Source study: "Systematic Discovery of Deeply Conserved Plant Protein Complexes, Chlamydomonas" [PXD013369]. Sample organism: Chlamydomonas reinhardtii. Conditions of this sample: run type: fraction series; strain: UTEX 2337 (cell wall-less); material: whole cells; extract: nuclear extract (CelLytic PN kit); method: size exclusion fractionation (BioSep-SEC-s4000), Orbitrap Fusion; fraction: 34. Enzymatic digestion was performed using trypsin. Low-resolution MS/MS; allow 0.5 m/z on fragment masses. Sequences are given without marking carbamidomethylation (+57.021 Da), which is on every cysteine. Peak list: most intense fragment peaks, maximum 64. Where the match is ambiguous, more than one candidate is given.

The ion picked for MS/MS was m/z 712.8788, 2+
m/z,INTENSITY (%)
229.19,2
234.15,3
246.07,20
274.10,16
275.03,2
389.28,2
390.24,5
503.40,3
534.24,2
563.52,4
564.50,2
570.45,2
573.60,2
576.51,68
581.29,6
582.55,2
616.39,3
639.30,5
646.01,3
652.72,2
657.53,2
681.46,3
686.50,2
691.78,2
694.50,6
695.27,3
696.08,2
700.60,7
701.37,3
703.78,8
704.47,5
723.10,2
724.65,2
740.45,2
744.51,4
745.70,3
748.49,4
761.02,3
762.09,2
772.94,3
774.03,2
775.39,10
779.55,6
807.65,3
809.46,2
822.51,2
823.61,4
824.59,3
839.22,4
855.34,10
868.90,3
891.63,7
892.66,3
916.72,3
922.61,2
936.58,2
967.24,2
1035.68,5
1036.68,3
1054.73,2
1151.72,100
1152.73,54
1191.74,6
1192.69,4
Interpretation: CLPYFQILGVSK
Probability: 0.99
Competing matches: none
Formula: C67H105N15O17S | Monoisotopic mass: 1423.7534 Da | Error: -7.2 ppm | Share of listed intensity explained: 67% | Bonds covered: 8 of 11 | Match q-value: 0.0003 | Protein match: Sulfotransferase (CHLRE_09g387250v5, A8IZI4) | Position in protein: 93-104 | Species: Chlamydomonas reinhardtii | Neutral mass: 1423.743 Da
Matched peaks: 234.15 y2 | 246.07 a2 | 274.10 b2 | 390.24 y4 | 503.40 y5 | 576.51 y10(2+) | 616.39 y6 | 681.46 b5 | 744.51 y7 | 809.46 b6 | 891.63 y8 | 892.66 y8 iso1 | 922.61 b7 | 1035.68 b8 | 1054.73 y9 | 1151.72 y10 | 1152.73 y10 iso1 | 1191.74 b10 | 1192.69 b10 iso1